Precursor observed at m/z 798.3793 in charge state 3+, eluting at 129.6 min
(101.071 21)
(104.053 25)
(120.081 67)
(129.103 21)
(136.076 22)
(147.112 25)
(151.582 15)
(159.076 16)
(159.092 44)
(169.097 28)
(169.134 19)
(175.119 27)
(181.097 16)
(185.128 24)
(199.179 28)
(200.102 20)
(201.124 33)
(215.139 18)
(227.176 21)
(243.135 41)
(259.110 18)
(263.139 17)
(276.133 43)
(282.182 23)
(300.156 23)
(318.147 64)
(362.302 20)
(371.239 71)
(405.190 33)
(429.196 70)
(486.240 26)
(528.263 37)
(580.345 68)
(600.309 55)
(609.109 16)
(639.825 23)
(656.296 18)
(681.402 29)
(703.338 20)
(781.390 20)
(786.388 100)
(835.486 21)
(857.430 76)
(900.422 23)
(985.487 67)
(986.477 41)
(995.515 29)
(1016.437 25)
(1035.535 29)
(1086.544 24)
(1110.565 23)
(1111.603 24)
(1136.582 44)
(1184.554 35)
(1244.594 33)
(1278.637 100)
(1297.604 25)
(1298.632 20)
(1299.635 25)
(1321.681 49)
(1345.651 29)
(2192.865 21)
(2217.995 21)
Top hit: ADIEVFQNMTGTTGAAWNDPVR
Estimated confidence: very strong, 99%
Mods: none | Calculated monoisotopic mass: 2392.1118 Da | Matched intensity: 39% | Cleavages seen: 12 of 21 | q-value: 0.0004 | Order not shown by the fragments: A1-I3, F6-M9, G11-T12, G14-A15, N18-D19, P20-V21
Annotation: immonium Q 101.071; immonium M 104.053; immonium F 120.081; a2 159.076; immonium W 159.092; y1 175.119; internal GAA 200.102; b3 300.156; y3 371.239; b4 429.196; b5 528.263; y5 600.309; y6 786.388; y7 857.430; b8-NH3 900.422; y9 985.487; y10 1086.544; y12 1244.594; y13 1345.651

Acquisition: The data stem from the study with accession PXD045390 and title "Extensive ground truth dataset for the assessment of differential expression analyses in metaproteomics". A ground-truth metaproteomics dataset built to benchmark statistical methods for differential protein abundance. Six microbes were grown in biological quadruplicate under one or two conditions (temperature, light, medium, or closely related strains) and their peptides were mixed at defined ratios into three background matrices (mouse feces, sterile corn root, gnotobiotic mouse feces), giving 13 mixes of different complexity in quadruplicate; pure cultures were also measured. The sample was digested using trypsin. Fragment spectra were generated by HCD and measured on Orbitrap Exploris 480.